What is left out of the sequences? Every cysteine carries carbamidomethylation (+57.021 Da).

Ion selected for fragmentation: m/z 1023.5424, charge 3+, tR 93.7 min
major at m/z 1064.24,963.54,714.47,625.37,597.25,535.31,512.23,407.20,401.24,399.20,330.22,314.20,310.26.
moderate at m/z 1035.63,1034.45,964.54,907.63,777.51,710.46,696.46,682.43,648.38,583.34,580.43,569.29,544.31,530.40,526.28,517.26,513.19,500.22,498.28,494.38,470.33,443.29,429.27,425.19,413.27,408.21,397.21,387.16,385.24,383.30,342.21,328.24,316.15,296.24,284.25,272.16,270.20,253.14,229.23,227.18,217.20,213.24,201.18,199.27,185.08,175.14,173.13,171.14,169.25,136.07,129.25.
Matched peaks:
217.20  b2
253.14  y2
310.26  y3
330.22  b3
407.20  y4
408.21  y4 iso1
443.29  b4
535.31  y5
544.31  b5
625.37  b6-H2O
648.38  y6
696.46  b7-H2O
714.47  b7
777.51  y7
907.63  y18^2
963.54  y9
964.54  y9 iso1
1034.45  y10
1035.63  y10 iso1
1064.24  y21^2
What it could be:
- TDLITVAVEPTDSPVIAQALAGEEIKPGPH (0.50)
- TDLITVAVEPTDSPVIAQALAGEELKPGPH (0.50)

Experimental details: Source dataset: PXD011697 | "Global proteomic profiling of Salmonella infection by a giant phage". Origin (species): Salmonella phage SPN3US. Experimental condition: material: cells; medium: M9CA medium with glucose. Digested with trypsin. The instrument used was Orbitrap Fusion Lumos. Fragment masses are of low resolution, good to about 0.5 m/z.